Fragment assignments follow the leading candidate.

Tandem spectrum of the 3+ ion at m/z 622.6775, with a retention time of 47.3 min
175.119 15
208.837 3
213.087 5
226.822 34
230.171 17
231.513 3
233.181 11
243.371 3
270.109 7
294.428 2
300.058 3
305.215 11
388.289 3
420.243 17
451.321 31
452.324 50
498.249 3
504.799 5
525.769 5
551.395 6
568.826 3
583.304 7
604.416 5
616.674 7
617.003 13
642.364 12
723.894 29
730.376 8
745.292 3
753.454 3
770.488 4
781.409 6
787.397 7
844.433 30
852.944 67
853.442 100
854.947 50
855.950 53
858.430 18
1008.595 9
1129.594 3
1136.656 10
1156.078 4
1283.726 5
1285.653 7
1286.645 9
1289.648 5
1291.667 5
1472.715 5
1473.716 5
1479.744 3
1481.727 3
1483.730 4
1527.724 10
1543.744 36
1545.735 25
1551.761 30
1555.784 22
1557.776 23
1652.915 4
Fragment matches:
| m/z | ion |
|---|---|
| 175.12 | y1 |
| 770.49 | y3 |
| 1008.60 | y5 |
| 504.80 | y5++ |
| 1136.66 | y7 |
| 568.83 | y7++ |
| 1283.73 | y8 |
| 642.36 | y8++ |
| 723.89 | y9++ |
| 420.24 | b1 |
| 583.30 | b2 |
| 730.38 | b3 |
| 787.40 | b4 |
| 858.43 | b5 |
| 498.25 | b6++ |
| 753.45 | y3-NH3 |
| 616.67 | parent-H2O+++ |
| 617.00 | parent-NH3+++ |
| 305.22 | tag ion |
Proposed peptide: (tmtpro)-DYFGAHTYK(tmtpro)R
Confidence in the match: confident
Runners-up: none close
Formula: C74[13C]14H130N18[15N]4O22 | Explained intensity: 21% | Precursor neutral mass: 1865.011 Da | Order not fixed by the main ion series: Y8-K9

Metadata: Digested with trypsin. The instrument was Orbitrap Fusion Lumos.